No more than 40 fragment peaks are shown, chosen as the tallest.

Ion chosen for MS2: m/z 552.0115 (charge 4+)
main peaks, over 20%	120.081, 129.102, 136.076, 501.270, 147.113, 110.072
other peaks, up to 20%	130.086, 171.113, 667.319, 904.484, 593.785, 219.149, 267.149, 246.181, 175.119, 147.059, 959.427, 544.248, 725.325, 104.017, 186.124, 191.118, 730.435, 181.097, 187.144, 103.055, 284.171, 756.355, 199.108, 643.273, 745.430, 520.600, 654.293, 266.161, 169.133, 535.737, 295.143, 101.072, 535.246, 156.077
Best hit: GKMSSYAFFVQTC(cam)REEHK
Confidence: strong, 90%
Also possible: GKM(ox)SAYAFFVQTC(cam)REEHK, very weak, 10%
More than one peptide fits the precursor and some of the fragments.
Mods: carbamidomethylation on C13 | Precursor error: +1.2 ppm | Bond coverage: 9 of 17
Matched peaks, assuming the first: immonium Q at 101.072; immonium H at 110.072; immonium F at 120.081; y1-18 at 129.102; y1-17 at 130.086; immonium Y at 136.076; y1 at 147.113; b2 at 186.124; y2-18 at 266.161; y2-17 at 267.149; y2 at 284.171; internal-FF at 295.143; y8-18^2 at 535.246; y8-17^2 at 535.737; y8^2 at 544.248; y9^2 at 593.785; b6 at 654.293; y10^2 at 667.319; b7 at 725.325; y7 at 959.427

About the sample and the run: The material is from Homo sapiens. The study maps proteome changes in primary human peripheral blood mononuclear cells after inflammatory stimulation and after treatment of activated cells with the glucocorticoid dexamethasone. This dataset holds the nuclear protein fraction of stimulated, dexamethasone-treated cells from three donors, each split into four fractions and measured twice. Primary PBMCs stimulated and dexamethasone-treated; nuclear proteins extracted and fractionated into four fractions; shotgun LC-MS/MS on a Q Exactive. Recorded for this sample: material: peripheral blood mononuclear cells; treatment: inflammatory stimulation plus dexamethasone; extract: nuclear proteins; method: Q Exactive LC-MS/MS. The proteins underwent trypsin digestion. Tandem mass spectra were obtained by HCD.